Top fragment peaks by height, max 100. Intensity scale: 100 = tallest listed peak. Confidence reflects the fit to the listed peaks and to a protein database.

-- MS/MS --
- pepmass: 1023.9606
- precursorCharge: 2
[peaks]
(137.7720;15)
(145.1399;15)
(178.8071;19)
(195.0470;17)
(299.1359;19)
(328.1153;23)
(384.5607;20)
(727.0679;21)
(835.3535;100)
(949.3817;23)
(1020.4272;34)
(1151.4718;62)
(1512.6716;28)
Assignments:
- b4-H2O, 299.1359
- int(PDD), 328.1153
- y7, 835.3535
- y8, 949.3817
- y9, 1020.4272
- y10, 1151.4718
- y13, 1512.6716
Call: AASSAFTFLMANPDDETMK 0.90
Modifications: none
Molecular formula: C88H135N21O31S2
Error: -0.4 ppm
Share of listed intensity explained: 73%
Bond coverage: 5 of 18
Taxon: Trichoplusia ni

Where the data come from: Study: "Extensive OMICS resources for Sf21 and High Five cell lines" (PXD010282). The study's record names Spodoptera frugiperda and Trichoplusia ni. Enzyme: trypsin. Fragment m/z values are singly charged equivalents where a charge could be assigned, and as recorded otherwise.